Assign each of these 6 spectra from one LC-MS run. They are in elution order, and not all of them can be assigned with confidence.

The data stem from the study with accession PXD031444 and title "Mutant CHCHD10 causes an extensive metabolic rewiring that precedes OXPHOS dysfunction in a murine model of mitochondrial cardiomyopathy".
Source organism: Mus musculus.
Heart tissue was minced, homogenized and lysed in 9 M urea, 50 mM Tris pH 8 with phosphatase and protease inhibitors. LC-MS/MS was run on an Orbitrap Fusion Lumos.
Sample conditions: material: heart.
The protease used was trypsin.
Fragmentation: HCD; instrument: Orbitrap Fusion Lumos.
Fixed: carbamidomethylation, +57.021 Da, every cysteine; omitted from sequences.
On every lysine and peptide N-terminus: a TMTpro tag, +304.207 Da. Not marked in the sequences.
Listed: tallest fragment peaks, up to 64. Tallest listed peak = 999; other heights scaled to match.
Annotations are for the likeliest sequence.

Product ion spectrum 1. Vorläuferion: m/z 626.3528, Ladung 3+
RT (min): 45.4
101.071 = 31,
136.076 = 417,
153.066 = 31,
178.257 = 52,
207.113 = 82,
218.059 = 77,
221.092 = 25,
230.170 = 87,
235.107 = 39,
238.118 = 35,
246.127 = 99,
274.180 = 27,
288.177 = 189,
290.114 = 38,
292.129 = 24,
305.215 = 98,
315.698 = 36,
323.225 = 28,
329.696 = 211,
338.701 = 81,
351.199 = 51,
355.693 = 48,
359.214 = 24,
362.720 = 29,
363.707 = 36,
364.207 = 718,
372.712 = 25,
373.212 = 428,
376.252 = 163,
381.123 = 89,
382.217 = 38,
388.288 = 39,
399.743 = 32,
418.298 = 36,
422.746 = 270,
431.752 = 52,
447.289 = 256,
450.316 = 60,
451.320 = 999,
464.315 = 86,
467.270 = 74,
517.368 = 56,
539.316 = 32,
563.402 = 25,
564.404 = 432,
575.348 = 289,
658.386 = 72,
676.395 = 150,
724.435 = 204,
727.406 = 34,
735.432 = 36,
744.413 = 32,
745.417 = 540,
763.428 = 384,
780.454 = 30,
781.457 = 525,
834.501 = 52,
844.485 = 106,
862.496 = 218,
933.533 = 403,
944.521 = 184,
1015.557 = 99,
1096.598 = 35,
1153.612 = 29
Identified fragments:
451.320 → y1 +K
564.404 → y2 +I
724.435 → y3 +C
362.720 → y3^2
781.457 → y4 +G
944.521 → y5 +Y
1015.557 → y6 +A
376.252 → b1 +A
447.289 → b2 +A
575.348 → b3 +Q
676.395 → b4 +T
763.428 → b5 +S
862.496 → b6 +V
933.533 → b7 +A
1096.598 → b8 +Y
1153.612 → b9 +G
658.386 → b4-H2O
745.417 → b5-H2O
844.485 → b6-H2O
735.432 → a5
834.501 → a6
207.113 → AY-CO internal
218.059 → GC internal
221.092 → YG internal
235.107 → AY internal
292.129 → AYG internal
381.123 → YGC internal
101.071 → immonium Q
136.076 → immonium Y
305.215 → tag ion
Putative peptide: AAQTSVAYGCIK, 99%
Calculated monoisotopic mass: 1876.0374 Da
Bond coverage: 11 of 11
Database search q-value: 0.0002
Species: Mus musculus

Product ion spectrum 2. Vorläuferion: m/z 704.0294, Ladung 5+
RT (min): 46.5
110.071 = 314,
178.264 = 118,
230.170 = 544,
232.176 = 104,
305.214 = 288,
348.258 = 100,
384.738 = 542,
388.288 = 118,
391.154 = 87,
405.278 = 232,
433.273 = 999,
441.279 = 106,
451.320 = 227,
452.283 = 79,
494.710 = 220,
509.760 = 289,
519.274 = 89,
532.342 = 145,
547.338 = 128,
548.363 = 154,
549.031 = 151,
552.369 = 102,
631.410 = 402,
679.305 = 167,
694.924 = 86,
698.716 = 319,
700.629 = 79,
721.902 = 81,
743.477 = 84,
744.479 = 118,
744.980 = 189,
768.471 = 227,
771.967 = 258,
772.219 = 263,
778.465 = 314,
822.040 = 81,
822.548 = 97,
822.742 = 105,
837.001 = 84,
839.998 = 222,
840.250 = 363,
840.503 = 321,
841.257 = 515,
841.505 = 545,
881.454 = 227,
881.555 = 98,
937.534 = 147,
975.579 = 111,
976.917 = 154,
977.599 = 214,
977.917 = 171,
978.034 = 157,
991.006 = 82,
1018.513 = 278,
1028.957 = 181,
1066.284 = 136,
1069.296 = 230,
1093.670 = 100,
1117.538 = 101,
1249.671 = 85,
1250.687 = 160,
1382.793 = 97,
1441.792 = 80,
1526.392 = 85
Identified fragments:
451.320 → y1 +K
552.369 → y2 +T
778.465 → y4 +PE
822.040 → y6^2 +KK
548.363 → y6^3
433.273 → b1 +Q
694.924 → b7^2
937.534 → b12^2
405.278 → a1
700.629 → prec-NH3^5
305.214 → tag ion
822.548 → y6^2 M+1
Putative peptide: QPPESLKLEAGDKKPETK, 90%
Calculated monoisotopic mass: 3515.1042 Da
Bond coverage: 6 of 17
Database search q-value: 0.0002
Species: Mus musculus

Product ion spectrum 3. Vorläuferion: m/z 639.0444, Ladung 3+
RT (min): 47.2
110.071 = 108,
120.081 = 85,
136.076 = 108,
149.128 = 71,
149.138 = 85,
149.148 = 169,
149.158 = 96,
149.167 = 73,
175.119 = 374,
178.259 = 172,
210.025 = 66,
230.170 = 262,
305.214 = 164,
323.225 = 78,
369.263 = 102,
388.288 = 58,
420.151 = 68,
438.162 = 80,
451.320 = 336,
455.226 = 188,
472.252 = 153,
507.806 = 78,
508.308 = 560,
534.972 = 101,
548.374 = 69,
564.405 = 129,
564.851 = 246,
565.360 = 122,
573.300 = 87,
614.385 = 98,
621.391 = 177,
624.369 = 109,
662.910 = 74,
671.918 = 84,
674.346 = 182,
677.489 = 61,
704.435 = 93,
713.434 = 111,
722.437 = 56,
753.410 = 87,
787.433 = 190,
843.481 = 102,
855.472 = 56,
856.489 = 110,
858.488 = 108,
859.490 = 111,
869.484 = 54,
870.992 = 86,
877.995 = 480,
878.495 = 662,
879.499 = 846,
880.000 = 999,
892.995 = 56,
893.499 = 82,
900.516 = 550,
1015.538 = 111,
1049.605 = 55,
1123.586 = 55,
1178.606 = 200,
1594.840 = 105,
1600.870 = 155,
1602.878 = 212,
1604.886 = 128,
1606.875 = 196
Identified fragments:
175.119 → y1 +R
472.252 → y4 +PAE
573.300 → y5 +T
674.346 → y6 +T
787.433 → y7 +I
900.516 → y8 +I
1015.538 → y9 +D
1178.606 → y10 +Y
369.263 → b1^2 +K
508.308 → b3^2 +YD
564.851 → b4^2 +I
621.391 → b5^2 +I
671.918 → b6^2 +T
722.437 → b7^2 +T
455.226 → y4-NH3
662.910 → b6-H2O^2
713.434 → b7-H2O^2
136.076 → immonium Y
305.214 → tag ion
Putative peptide: KYDIITTPAER, 99%
Calculated monoisotopic mass: 1914.1072 Da
Bond coverage: 8 of 10
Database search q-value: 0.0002
Species: Mus musculus

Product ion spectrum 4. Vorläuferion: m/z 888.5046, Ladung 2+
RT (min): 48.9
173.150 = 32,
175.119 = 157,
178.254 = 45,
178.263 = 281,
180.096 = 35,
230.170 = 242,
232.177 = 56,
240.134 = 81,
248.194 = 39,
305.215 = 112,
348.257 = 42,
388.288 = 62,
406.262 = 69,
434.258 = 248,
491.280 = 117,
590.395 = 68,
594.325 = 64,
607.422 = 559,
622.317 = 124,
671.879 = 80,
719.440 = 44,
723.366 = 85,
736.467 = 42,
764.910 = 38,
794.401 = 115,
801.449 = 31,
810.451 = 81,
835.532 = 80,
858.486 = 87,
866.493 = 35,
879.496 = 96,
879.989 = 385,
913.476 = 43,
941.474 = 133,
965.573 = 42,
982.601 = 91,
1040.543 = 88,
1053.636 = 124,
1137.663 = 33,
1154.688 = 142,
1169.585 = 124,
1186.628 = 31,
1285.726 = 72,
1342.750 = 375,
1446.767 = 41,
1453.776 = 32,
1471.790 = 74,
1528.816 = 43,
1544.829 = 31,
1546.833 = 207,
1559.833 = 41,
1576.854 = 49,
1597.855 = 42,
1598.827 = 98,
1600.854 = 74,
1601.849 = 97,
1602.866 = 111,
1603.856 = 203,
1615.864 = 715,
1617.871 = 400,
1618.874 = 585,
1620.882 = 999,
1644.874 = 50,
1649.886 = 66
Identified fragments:
175.119 → y1 +R
607.422 → y2 +K
736.467 → y3 +E
835.532 → y4 +V
982.601 → y5 +F
1053.636 → y6 +A
1154.688 → y7 +T
1285.726 → y8 +M
1342.750 → y9 +G
671.879 → y9^2
434.258 → b1 +E
491.280 → b2 +G
622.317 → b3 +M
723.366 → b4 +T
794.401 → b5 +A
941.474 → b6 +F
1040.543 → b7 +V
1169.585 → b8 +E
801.449 → b9^2 +K
590.395 → y2-NH3
719.440 → y3-NH3
965.573 → y5-NH3
1137.663 → y7-NH3
406.262 → a1
594.325 → a3
913.476 → a6
879.496 → prec-H2O^2
879.989 → prec-NH3^2
305.215 → tag ion
Putative peptide: EGMTAFVEKR, 99%
Calculated monoisotopic mass: 1774.9897 Da
Bond coverage: 9 of 9
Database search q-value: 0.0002
Species: Mus musculus

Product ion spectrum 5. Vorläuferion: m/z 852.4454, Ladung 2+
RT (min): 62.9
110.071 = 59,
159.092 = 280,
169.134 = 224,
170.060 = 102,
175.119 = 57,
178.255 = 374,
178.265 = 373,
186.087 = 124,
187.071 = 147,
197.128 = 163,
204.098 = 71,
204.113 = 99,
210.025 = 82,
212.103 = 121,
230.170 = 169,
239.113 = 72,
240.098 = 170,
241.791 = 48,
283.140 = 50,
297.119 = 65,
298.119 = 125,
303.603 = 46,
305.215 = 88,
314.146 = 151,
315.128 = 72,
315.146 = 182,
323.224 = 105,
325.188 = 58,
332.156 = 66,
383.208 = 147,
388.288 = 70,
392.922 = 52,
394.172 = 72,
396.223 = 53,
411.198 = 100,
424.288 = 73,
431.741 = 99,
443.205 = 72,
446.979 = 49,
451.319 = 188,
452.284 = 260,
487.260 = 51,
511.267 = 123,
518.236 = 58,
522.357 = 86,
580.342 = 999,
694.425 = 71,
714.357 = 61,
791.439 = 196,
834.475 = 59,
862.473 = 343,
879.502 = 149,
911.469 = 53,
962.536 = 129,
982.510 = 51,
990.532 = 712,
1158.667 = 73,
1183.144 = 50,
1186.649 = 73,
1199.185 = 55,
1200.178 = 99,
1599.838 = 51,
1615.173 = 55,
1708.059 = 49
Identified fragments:
204.098 → y2 +QG
332.156 → y3 +Q
518.236 → y4 +W
714.357 → y6 +PV
452.284 → b1 +F
580.342 → b2 +Q
791.439 → b4 +PN
862.473 → b5 +A
990.532 → b6 +Q
1186.649 → b8 +PV
186.087 → y2-H2O
187.071 → y2-NH3
314.146 → y3-H2O
315.128 → y3-NH3
424.288 → a1
834.475 → a5
962.536 → a6
1158.667 → a8
283.140 → PNA internal
325.188 → QPV internal
383.208 → PVW internal
396.223 → AQPV internal
411.198 → QPNA internal
443.205 → WQQ internal
511.267 → QPVW internal
159.092 → immonium W
305.215 → tag ion
Putative peptide: FQPNAQPVWQQG, 99%
Calculated monoisotopic mass: 1702.8752 Da
Bond coverage: 8 of 11
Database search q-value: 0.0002
Species: Mus musculus

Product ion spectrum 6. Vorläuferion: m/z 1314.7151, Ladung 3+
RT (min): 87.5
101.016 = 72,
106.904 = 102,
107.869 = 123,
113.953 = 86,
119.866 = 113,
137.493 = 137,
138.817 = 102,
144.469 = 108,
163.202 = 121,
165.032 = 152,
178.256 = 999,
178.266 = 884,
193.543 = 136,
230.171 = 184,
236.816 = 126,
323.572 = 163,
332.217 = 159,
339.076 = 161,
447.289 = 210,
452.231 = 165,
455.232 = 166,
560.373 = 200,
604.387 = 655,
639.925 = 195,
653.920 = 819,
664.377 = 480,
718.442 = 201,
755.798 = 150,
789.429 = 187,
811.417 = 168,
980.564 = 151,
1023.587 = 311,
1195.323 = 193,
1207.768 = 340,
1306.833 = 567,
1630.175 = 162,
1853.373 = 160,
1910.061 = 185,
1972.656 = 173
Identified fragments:
664.377 → y6
447.289 → b2 +AA
560.373 → b3 +L
718.442 → b5 +SA
1207.768 → b7 +GK
604.387 → b7^2
1306.833 → b8 +V
653.920 → b8^2
1023.587 → b15^2
Putative peptide: AALSAGKVPPETIDSVIVGNVM(ox)QSSSDAAYLAR, 60%